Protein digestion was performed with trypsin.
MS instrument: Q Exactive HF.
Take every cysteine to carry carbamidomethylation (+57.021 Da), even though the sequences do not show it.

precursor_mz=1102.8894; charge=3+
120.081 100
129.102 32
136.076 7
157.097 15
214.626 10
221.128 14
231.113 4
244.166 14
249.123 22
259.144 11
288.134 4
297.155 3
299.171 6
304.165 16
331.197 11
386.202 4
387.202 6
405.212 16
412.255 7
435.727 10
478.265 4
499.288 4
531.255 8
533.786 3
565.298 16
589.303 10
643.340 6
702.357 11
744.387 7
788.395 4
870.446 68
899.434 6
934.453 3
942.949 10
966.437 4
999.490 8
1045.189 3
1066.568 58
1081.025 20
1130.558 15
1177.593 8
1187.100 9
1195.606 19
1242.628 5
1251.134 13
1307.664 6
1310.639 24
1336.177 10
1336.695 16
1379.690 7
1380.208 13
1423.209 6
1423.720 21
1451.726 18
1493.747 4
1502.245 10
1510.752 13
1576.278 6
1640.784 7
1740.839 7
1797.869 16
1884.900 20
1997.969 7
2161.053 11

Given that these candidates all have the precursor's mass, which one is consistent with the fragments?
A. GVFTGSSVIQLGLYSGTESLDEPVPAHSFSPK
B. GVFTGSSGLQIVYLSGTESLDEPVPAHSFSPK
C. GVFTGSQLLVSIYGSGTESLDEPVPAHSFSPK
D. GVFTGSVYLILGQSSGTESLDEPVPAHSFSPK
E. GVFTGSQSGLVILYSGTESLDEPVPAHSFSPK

B, namely GVFTGSSGLQIVYLSGTESLDEPVPAHSFSPK. A count of matched b and y ions gives 29 for A, 36 for B, 26 for C, 26 for D and 30 for E.

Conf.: very strong, 99%
Ions assigned: F immonium at 120.081, y8 at 870.446, y10 at 1066.568, a2 at 129.102, y12 at 1310.639, internal FT at 249.123, y13 at 1423.720, y20 2+ at 1081.025, y18 at 1884.900, y11 at 1195.606, y28 2+ at 1451.726, b3 at 304.165, b4 at 405.212, y17 at 1797.869, y5 at 565.298, y21 2+ at 1130.558, b2 at 157.097, internal FT-CO at 221.128, y2 at 244.166, y14 at 1510.752, y23 2+ at 1251.134, y20 at 2161.053, y6 at 702.357, y3 at 331.197, y8 2+ at 435.727, y18 2+ at 942.949, y29 2+ at 1502.245, y11-H2O 2+ at 589.303, y25 2+ at 1336.177, y22 2+ at 1187.100, y11-H2O at 1177.593, y19 2+ at 999.490, b6-H2O at 531.255, y19 at 1997.969, y26 2+ at 1379.690, y16 at 1740.839, Y immonium at 136.076, internal GLQI at 412.255, y7 2+ at 387.202, y24 2+ at 1307.664, internal GLQ at 299.171, y27 2+ at 1423.209, y17 2+ at 899.434, y23-NH3 2+ at 1242.628, y4 at 478.265, internal FT-H2O at 231.113, b9-H2O at 788.395, internal SGLQ at 386.202, y10 2+ at 533.786, b10 at 934.453